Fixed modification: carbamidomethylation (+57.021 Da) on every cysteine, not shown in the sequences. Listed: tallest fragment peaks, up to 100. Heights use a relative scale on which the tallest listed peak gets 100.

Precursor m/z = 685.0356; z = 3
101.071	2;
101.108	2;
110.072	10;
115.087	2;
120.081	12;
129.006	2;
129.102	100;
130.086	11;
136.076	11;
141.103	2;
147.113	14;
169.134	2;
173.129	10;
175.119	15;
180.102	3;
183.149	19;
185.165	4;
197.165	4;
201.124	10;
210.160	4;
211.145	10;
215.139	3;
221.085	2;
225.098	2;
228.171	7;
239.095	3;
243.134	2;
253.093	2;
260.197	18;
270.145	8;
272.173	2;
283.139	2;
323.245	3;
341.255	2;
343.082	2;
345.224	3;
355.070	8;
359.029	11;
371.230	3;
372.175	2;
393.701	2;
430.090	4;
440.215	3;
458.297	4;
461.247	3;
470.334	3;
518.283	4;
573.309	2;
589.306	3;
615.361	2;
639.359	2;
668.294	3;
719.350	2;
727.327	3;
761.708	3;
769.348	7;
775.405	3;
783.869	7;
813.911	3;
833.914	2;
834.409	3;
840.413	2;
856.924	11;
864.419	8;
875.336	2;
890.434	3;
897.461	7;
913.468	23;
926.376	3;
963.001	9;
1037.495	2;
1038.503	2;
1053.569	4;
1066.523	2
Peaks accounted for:
ion	m/z
y1 +K	147.113
y2 +L	260.197
y4 +EE	518.283
y7 +HLE	897.461
y8 +R	1053.569
y14^2	856.924
y15^2 +I	913.468
y16^2 +V	963.001
b2 +KV	228.171
b3 +I	341.255
y1-H2O	129.102
y1-NH3	130.086
y3-H2O	371.230
b2-H2O	210.160
b2-NH3	211.145
b3-H2O	323.245
a1	101.108
int(LEE)	372.175
imm(Q)	101.071
imm(H)	110.072
Rank 1: KVISSLQEDRHLEEELK
Reliability: 99%
Also possible: nothing close
Chemical formula: C88H149N25O31 | Precursor mass error: -0.1 ppm | Intensity explained: 51% | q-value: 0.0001 | Precursor neutral mass: 2052.085 Da | Order not fixed by the main ion series: S4-D9, H11-E13

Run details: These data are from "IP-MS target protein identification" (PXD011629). Experimental condition: material: SDS-PAGE gel band of immunoprecipitate; treatment: immunoprecipitation with monoclonal antibody; extract: antibody pull-down, in-gel digest. Peptides were generated by digestion with trypsin. These are HCD spectra.